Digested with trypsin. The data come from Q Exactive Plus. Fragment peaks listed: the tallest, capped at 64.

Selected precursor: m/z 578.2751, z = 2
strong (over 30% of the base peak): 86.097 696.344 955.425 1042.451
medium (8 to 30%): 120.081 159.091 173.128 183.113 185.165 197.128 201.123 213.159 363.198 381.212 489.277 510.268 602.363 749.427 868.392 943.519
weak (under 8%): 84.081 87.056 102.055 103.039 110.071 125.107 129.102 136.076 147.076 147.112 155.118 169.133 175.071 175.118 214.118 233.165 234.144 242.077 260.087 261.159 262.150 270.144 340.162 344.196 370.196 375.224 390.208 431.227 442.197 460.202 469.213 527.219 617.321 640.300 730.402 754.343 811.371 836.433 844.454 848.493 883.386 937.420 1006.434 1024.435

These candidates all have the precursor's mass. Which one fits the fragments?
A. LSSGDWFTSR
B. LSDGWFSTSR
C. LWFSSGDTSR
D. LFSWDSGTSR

Candidate A.

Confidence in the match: 0.99
Peaks accounted for:
86.097,Imm-L/I
120.081,Imm-F
147.076,int SS-CO
159.091,Imm-W
173.128,a2
175.071,int SS
175.118,y1
183.113,b2-H2O
201.123,b2
242.077,int SGD-H2O
260.087,int SGD
262.150,y2
270.144,b3-H2O
340.162,y5-NH3^2
363.198,y3
442.197,b5-H2O
460.202,b5
469.213,y8-H2O^2
510.268,y4
696.344,y5
811.371,y6
868.392,y7
937.420,y8-H2O
955.425,y8
1042.451,y9